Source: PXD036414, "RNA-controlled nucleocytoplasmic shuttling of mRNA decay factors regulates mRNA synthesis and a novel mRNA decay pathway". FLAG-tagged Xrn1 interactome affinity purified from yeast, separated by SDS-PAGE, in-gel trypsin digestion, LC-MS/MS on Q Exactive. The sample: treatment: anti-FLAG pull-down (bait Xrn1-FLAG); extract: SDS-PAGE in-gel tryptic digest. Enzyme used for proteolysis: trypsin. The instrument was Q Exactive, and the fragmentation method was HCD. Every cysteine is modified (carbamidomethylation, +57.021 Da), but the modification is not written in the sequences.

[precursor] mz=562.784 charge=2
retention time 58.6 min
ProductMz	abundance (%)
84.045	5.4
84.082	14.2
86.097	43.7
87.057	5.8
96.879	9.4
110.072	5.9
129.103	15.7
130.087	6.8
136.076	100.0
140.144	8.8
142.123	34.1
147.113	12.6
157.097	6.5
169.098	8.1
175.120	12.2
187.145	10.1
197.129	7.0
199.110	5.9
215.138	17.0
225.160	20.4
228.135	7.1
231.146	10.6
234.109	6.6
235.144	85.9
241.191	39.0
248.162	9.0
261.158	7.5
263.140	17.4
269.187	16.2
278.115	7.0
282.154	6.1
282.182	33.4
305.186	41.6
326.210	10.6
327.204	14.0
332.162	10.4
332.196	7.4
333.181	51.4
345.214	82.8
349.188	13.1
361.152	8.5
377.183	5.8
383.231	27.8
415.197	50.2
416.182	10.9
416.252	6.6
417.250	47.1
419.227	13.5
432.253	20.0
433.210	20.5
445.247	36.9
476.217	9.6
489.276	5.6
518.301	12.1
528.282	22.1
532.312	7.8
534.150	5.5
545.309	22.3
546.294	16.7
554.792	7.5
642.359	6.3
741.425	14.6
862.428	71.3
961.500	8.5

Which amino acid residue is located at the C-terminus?
The residue is lysine (K).

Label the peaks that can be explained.
y(1) +K 147.11, y(3) +NA 332.20, y(4) +S 419.23, y(5) +L 532.31, y(8) +SNE 862.43, y(9) +V 961.50, b(2) +YV 263.14, y(1)-18 129.10, y(1)-17 130.09, b(3)-18 332.16, a(2) 235.14, immonium E-18 84.05, immonium K-17 84.08, immonium L/I 86.10, immonium N 87.06, immonium Y 136.08

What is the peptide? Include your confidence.
YVSNELSNAK (prob. 99%)

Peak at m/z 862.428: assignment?
At m/z 862.428 the ion is y(8), which denotes the last 8 residues (SNELSNAK), charge 1+.

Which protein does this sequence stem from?
Phospholipid-transporting ATPase NEO1 (NEO1, P40527), residues 170 to 179.

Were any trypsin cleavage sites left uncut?
No missed sites.